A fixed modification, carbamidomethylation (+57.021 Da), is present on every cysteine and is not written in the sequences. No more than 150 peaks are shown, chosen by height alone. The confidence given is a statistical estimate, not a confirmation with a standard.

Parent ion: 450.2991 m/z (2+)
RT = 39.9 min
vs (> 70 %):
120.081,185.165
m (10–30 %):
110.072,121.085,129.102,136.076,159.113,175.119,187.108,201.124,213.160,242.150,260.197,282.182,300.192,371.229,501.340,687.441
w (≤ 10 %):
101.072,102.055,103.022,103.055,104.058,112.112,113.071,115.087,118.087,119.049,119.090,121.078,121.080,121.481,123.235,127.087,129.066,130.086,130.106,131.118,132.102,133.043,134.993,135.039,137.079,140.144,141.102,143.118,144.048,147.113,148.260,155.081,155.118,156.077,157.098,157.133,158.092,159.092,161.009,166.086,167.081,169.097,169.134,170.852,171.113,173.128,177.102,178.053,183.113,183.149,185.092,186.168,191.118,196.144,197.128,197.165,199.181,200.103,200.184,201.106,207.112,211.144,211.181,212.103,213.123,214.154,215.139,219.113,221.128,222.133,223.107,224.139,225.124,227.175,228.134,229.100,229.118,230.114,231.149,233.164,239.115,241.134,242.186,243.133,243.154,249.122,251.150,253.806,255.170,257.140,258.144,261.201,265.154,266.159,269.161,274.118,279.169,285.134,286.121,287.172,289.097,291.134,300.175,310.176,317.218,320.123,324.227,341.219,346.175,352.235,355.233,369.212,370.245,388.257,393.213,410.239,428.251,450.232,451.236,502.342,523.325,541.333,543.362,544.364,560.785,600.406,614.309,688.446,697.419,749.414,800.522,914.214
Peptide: VLSVLQLK (prob. 99%)
Mods: none | Mass error: -1.7 ppm | Share of listed intensity explained: 35% | Bond coverage: 7 of 7 | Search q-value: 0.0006
Ions assigned:
185.165  a2
687.441  y6
129.102  y1-H2O
213.160  b2
501.340  y4
260.197  y2
300.192  b3
371.229  y3-NH3
282.182  b3-H2O
101.072  Q immonium
147.113  y1
370.245  y3-H2O
428.251  int(SVLQ)
130.086  y1-NH3
388.257  y3
688.446  y6 M+1
800.522  y7
600.406  y5
186.168  a2 M+1
242.186  y2-H2O
355.233  int(LQL)
341.219  int(VLQ)
502.342  y4 M+1
130.106  y1-H2O M+1
261.201  y2 M+1

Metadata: This one is from Macrostomum lignano. The study identifies the proteins behind temporary adhesion in the flatworm Macrostomum lignano. Adhesive footprints from intact and tail-amputated worms, deglycosylated tail tissue, and lectin PNA pull-downs with blocked-lectin controls were analysed by LC-MS/MS after digestion with different proteases. Proteolysis: trypsin. Precursors were fragmented using HCD; instrument: Q Exactive.